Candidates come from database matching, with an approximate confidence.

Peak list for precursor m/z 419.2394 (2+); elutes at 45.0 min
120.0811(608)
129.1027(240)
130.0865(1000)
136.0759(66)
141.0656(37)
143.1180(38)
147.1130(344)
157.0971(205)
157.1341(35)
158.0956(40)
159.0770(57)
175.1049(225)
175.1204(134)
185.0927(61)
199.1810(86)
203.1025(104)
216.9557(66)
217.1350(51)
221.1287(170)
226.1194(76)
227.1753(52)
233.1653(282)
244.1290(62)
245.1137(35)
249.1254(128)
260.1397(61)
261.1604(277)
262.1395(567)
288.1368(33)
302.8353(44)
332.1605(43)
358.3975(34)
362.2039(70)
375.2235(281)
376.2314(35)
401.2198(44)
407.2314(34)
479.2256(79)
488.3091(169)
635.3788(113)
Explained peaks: 147.1130 -> y1 +K | 262.1395 -> y2 +D | 375.2235 -> y3 +I | 488.3091 -> y4 +L | 635.3788 -> y5 +F | 203.1025 -> b2 +TT | 129.1027 -> y1-H2O | 130.0865 -> y1-NH3 | 244.1290 -> y2-H2O | 245.1137 -> y2-NH3 | 185.0927 -> b2-H2O | 332.1605 -> b3-H2O | 175.1049 -> a2 | 199.1810 -> internal LI-CO | 221.1287 -> internal TF-CO | 227.1753 -> internal LI | 233.1653 -> internal FL-CO | 249.1254 -> internal TF | 261.1604 -> internal FL | 120.0811 -> imm F
Top hit: TTFLIDK (confidence 99%)
Precursor mass error: -0.1 ppm; Explained intensity: 80%; Bonds covered: 5 of 6; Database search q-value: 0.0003; From protein: thioredoxin-dependent peroxiredoxin (bcp, B4EY80); Residues: 122-128; Measured neutral mass: 836.464 Da

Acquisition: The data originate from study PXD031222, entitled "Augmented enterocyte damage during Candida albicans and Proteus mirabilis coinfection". Organisms in this study: Candida albicans and Proteus mirabilis HI4320. Conditions of this sample: strain: HI4320; medium: KBM cell culture medium; treatment: none (unconditioned medium); time: 5 h. Enzyme used for proteolysis: trypsin. Data were collected on Q Exactive HF.